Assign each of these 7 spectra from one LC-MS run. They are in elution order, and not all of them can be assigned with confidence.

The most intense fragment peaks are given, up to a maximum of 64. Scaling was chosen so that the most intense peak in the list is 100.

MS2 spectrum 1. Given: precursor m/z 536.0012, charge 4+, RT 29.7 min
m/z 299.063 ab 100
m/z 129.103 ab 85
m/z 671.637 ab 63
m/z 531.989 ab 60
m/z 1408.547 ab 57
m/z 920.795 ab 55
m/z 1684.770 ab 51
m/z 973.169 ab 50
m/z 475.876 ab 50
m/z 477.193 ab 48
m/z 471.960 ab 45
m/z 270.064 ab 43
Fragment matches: y16 = 1684.770, y19(3+) = 671.637
Peptide call: KGDRAQFSSDDGSLDATNTR
Confidence in the match: less likely, 25%

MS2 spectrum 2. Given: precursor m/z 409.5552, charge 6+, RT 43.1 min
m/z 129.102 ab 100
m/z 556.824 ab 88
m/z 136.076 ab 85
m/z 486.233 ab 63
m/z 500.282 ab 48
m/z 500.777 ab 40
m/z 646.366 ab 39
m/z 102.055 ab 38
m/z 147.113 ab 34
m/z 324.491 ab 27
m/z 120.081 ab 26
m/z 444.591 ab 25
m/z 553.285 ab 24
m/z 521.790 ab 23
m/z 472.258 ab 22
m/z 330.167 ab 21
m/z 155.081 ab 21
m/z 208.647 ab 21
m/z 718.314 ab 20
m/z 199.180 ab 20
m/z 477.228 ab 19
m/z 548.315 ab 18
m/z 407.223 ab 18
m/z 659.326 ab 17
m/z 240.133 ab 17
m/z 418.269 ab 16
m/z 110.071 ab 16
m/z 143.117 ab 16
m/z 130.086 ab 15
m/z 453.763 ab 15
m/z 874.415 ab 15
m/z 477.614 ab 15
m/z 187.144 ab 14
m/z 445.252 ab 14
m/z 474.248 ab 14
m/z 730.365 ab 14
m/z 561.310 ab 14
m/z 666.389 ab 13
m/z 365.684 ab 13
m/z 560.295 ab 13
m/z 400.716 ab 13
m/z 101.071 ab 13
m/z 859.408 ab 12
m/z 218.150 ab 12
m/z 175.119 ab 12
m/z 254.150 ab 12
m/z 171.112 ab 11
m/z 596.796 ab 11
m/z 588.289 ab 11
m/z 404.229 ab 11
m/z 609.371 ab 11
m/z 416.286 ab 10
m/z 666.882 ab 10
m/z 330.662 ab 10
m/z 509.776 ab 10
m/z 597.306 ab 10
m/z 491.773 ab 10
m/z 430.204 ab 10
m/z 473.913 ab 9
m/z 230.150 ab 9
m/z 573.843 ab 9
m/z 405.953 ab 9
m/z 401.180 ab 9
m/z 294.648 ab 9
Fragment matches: y1 = 147.113, y10(2+) = 573.843, y12(2+) = 666.389, y12(3+) = 444.591, y13(3+) = 477.614, b5 = 588.289, b5(2+) = 294.648, b6 = 659.326, b6(2+) = 330.167, b7 = 730.365, b7(2+) = 365.684, b8 = 859.408, b8(2+) = 430.204, y1-H2O = 129.102, y1-NH3 = 130.086, y2-H2O = 230.150, a5 = 560.295, Q immonium = 101.071, E immonium = 102.055, H immonium = 110.071, Y immonium = 136.076
Peptide call: HHLAEAAEYVGQKTKEVGQKTK
Confidence in the match: highly likely, 90%
Matched intensity: 37% | Cleavages seen: 8 of 21 | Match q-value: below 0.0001

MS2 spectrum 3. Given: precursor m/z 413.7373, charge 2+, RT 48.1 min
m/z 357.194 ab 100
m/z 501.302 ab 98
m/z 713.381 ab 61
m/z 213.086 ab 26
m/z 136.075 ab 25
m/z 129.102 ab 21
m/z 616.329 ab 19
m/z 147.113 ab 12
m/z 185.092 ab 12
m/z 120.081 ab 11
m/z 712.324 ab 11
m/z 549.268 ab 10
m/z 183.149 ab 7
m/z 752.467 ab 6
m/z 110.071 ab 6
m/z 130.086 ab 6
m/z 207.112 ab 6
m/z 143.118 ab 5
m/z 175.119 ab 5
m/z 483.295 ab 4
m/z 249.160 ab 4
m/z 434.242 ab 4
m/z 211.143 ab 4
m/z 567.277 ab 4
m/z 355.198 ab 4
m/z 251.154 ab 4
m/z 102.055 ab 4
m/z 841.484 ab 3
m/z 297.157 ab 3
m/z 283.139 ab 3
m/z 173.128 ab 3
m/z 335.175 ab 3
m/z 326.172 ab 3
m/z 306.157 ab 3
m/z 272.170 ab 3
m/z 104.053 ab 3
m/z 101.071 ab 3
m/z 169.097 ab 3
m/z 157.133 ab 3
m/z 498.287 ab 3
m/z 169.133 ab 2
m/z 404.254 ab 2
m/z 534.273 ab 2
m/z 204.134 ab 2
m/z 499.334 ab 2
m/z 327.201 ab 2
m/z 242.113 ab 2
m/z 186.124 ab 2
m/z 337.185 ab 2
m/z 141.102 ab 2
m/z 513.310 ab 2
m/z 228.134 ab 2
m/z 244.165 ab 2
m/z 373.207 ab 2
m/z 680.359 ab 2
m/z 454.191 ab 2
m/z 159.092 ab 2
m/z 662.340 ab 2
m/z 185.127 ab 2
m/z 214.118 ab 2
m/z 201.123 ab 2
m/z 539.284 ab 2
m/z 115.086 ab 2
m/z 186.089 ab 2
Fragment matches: y1 = 147.113, y4 = 404.254, y5 = 501.302, y5(2+) = 251.154, y6 = 616.329, y7 = 713.381, y7(2+) = 357.194, b2 = 211.143, b3 = 326.172, b6 = 567.277, b7 = 680.359, y1-H2O = 129.102, y1-NH3 = 130.086, y5-H2O = 483.295, b6-H2O = 549.268, a2 = 183.149, a6 = 539.284, int. SL-CO = 173.128, int. PD-CO = 185.092, int. SL = 201.123, int. PD = 213.086, int. PGS = 242.113, int. PGSL = 355.198, int. PDPGS = 454.191
Peptide call: IPDPGSLK
Confidence in the match: highly likely, 90%
Matched intensity: 72% | Cleavages seen: 6 of 7 | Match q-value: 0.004

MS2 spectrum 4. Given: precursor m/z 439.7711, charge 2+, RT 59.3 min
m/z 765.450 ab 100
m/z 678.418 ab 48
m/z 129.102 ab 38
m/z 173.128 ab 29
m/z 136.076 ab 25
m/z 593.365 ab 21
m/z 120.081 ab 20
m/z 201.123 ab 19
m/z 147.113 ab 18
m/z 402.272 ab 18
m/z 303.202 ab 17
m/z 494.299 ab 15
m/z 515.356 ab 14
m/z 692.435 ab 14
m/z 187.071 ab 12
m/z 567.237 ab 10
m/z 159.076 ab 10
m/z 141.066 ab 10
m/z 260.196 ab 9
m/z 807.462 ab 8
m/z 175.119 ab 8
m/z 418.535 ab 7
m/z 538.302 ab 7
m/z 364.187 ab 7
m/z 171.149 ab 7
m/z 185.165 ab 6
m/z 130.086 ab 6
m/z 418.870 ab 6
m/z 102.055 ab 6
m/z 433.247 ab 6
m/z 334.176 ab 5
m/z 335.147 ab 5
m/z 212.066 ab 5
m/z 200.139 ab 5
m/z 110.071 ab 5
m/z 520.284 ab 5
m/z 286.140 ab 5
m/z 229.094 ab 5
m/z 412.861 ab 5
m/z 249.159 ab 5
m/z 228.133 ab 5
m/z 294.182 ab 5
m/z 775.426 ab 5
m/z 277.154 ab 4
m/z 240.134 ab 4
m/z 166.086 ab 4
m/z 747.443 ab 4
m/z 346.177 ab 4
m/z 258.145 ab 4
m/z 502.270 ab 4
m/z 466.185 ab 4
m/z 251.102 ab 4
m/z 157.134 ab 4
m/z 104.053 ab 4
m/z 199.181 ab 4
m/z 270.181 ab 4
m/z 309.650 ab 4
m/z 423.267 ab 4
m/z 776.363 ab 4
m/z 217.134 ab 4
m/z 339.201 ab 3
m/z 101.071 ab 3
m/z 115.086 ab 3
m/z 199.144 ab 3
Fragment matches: y1 = 147.113, y3 = 303.202, y4 = 402.272, y5 = 515.356, y6 = 678.418, y7 = 765.450, b2 = 201.123, b3 = 364.187, y1-H2O = 129.102, y1-NH3 = 130.086, y7-H2O = 747.443, b3-H2O = 346.177, a2 = 173.128, int. YL-CO = 249.159, int. SY = 251.102, int. LVG = 270.181, int. YL = 277.154, int. YLVG = 433.247, Y immonium = 136.076
Peptide call: ISYLVGVK
Confidence in the match: highly likely, 95%
Matched intensity: 55% | Cleavages seen: 6 of 7 | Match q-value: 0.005

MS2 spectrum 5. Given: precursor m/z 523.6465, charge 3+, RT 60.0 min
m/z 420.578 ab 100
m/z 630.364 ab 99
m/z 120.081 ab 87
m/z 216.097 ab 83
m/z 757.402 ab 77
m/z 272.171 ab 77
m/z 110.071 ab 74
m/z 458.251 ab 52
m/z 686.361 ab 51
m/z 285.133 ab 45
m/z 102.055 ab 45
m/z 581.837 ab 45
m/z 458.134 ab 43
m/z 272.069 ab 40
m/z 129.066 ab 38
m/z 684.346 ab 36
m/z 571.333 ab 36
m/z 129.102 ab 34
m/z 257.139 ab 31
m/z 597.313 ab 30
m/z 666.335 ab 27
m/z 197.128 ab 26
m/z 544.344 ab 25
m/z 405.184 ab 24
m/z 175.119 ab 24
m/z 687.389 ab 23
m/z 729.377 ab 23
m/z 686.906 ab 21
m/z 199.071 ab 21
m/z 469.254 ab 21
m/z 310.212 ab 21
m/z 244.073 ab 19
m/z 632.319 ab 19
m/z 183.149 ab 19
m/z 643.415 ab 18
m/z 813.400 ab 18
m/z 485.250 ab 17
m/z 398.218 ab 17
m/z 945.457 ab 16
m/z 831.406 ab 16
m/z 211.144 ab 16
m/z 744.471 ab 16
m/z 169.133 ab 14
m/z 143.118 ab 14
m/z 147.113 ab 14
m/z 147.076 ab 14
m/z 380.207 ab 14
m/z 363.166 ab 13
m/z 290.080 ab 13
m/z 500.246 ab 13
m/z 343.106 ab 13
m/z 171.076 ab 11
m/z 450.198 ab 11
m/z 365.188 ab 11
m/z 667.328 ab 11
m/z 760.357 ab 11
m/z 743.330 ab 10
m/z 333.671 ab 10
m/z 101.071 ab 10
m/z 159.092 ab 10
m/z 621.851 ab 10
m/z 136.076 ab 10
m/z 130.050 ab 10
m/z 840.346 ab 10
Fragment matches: y1 = 175.119, y2 = 272.171, y11(2+) = 581.837, y12(2+) = 630.364, y12(3+) = 420.578, y13(2+) = 686.906, b2 = 197.128, b3 = 310.212, y12-NH3(2+) = 621.851, a2 = 169.133
Peptide call: VPLPPGTVVSPPRPR
Confidence in the match: highly likely, 85%
Matched intensity: 24% | Cleavages seen: 5 of 14 | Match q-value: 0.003

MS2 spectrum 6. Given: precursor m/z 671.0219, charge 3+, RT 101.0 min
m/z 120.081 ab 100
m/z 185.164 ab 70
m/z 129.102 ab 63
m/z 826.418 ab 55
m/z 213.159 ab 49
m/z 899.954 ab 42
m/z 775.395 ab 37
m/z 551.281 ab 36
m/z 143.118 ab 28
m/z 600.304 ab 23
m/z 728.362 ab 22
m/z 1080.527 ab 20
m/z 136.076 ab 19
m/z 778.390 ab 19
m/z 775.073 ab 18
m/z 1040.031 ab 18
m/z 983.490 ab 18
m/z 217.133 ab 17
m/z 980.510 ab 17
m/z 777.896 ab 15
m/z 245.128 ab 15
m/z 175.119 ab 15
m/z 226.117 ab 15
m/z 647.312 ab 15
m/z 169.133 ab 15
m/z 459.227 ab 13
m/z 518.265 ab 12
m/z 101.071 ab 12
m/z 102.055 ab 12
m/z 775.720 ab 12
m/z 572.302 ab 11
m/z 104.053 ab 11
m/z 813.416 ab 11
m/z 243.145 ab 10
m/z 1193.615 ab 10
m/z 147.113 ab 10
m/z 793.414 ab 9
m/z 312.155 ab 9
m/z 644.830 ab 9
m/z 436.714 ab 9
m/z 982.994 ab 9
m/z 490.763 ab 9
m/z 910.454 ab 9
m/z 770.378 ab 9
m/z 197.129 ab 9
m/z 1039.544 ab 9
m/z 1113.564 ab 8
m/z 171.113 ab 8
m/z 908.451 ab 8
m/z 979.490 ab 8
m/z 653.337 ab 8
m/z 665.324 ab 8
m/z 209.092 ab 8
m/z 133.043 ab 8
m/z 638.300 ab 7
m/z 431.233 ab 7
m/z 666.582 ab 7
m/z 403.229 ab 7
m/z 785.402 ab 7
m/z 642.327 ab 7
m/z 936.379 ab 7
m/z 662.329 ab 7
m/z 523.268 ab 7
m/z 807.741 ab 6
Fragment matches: no ion series assigned
Peptide call: not identified

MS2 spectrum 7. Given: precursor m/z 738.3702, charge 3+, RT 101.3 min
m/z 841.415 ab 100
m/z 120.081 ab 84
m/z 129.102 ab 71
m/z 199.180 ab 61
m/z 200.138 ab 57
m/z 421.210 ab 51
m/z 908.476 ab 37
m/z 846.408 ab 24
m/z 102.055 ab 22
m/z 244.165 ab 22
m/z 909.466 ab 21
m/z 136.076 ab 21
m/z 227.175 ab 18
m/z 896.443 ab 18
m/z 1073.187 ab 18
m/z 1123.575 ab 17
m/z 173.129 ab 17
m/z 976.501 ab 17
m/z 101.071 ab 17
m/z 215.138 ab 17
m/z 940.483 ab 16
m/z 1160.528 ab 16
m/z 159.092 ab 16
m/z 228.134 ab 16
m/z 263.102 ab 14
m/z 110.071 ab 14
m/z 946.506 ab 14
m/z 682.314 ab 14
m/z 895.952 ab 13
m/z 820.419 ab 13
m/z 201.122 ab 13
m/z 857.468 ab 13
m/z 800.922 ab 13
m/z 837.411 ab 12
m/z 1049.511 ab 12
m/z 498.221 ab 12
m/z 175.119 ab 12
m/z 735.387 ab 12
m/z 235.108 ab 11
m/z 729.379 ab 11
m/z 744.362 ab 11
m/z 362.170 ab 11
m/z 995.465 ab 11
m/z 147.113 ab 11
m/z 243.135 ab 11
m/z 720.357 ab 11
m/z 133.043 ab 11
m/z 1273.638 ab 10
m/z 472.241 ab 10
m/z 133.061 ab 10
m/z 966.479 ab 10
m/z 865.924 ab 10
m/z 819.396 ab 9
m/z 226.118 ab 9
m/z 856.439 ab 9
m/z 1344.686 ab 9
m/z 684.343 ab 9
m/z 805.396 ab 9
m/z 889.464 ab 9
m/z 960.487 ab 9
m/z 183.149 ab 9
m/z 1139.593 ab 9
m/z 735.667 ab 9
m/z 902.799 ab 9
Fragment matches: no ion series assigned
Peptide call: none found

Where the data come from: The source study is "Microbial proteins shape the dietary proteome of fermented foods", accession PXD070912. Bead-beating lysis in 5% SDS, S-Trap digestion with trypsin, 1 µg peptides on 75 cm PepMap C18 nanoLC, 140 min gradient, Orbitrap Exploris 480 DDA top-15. Cleavage enzyme: trypsin. The fragmentation method was HCD, and the measurements were made on Orbitrap Exploris 480.